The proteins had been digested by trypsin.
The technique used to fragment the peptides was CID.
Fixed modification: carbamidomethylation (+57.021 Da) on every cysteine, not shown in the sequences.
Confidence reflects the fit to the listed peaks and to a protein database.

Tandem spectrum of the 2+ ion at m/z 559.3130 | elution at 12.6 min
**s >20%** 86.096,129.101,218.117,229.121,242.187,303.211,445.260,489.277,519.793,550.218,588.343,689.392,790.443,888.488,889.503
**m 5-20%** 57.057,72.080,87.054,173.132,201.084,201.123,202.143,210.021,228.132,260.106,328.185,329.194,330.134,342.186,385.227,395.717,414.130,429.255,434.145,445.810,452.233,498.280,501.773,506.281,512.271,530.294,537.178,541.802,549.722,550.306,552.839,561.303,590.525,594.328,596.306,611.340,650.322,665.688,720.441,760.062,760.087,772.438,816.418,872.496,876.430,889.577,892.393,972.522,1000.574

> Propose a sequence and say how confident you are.
LDVTTVADRK (firm)

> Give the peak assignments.
72.080 (V immonium), 86.096 (L/I immonium), 129.101 (y1-18), 201.123 (a2), 229.121 (b2), 303.211 (y2), 328.185 (b3), 395.717 (y7^2), 445.260 (y8^2), 489.277 (y4), 512.271 (b5-18), 550.306 (p-18^2), 588.343 (y5), 611.340 (b6-18), 689.392 (y6), 772.438 (y7-18), 790.443 (y7), 872.496 (y8-17), 889.503 (y8)

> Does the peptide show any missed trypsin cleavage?
1, on the C-terminal side of R9.

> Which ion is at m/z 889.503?
The signal at m/z 889.503 is annotated y8: the last 8 residues (VTTVADRK), charge 1+.